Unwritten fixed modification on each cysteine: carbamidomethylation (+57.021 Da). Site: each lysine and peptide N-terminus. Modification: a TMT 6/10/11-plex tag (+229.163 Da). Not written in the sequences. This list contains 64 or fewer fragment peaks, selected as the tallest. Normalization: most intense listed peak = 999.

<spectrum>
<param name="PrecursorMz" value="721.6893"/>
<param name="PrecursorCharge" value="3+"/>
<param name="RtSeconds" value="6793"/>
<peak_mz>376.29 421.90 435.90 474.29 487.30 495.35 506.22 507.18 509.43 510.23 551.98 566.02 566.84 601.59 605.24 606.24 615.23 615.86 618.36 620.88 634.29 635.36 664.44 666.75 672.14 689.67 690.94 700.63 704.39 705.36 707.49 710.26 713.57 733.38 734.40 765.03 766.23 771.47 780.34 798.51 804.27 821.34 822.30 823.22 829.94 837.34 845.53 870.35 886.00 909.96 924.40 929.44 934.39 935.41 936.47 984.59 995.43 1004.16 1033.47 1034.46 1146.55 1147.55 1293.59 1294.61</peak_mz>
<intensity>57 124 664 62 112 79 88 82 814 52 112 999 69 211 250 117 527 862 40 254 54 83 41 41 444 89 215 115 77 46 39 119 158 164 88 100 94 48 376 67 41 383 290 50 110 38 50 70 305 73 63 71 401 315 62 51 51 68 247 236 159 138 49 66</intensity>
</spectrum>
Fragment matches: b(5)++ 435.90, b(2) 474.29, y(4) 506.22, b(6)++ 509.43, b(7)++ 566.02, y(5) 605.24, b(8)++ 615.23, b(3) 634.29, b(9)++ 672.14, b(10)-H2O++ 713.57, b(4) 733.38, b(4) M+1 734.40, b(11)++ 780.34, y(7)-NH3 804.27, y(7) 821.34, y(14)++ 845.53, b(5) 870.35, y(8) 934.39, y(9) 1033.47, y(10) 1146.55, y(10) M+1 1147.55, y(11) 1293.59
Putative peptide: EDCVHFLVLTDVCGNR
Posterior probability: 99%
Modifications: only the fixed ones
Molecular formula: C89[13C]4H148N25[15N]O29S2
Precursor error: +0.4 ppm
Bond coverage: 10 of 15
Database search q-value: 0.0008
Protein match: DENN domain-containing protein 3 (DENND3, A2RUS2)
Neutral mass: 2162.046 Da
Order not shown by the fragments: E1-D2, T10-D11, C13-R16

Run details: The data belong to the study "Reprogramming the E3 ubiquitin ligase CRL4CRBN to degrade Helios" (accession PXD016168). Taxon: Homo sapiens. Proteolysis: trypsin. MS/MS on Orbitrap Fusion Lumos, fragmentation by CID. Fragment tolerance: 0.5 m/z.